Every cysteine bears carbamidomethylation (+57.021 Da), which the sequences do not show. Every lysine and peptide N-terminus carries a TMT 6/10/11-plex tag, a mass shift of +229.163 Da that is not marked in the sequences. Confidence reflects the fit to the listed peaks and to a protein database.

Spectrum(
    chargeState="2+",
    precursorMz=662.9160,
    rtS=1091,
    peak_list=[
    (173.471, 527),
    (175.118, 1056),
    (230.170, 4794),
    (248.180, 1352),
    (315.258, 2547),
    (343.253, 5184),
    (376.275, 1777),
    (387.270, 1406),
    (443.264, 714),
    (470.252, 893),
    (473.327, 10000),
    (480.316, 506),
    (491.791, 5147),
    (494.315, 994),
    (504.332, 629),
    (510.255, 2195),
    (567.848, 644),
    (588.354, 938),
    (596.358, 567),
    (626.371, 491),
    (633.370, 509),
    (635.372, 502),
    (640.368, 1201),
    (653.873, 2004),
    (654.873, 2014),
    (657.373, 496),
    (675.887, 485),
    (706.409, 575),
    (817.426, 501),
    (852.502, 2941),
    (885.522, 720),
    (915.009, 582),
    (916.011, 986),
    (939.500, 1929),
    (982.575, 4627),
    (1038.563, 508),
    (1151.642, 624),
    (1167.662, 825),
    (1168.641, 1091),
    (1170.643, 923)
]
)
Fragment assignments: 376.275 y1, 473.327 y2, 588.354 y3, 885.522 y6, 443.264 y6++, 982.575 y7, 491.791 y7++, 343.253 b1, 852.502 b6, 315.258 a1, 510.255 PPTVD internal, 230.170 whole tag
Plausible peptides:
1) LPPTVDPK, confident, 99%
Mods: only the fixed ones; Elemental formula: C56[13C]8H107N11[15N]2O16; Theoretical neutral mass: 1323.8168 Da; Mass error: +0.5 ppm; Cleavages seen: 5 of 7; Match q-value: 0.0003; Order not fixed by the main ion series: P3-V5

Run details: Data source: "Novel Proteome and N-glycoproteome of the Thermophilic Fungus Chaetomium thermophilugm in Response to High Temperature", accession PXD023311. In terms of species, the sample is from Thermochaetoides thermophila. Experimental condition: strain: CGMCC 3.17990; material: mycelium; medium: CCM medium; time: 3 days growth; temperature: 30, 50 and 55 °C mixed in one TMT set; fraction: 8. The proteins underwent trypsin digestion. Spectra were recorded on Q Exactive Plus using HCD fragmentation.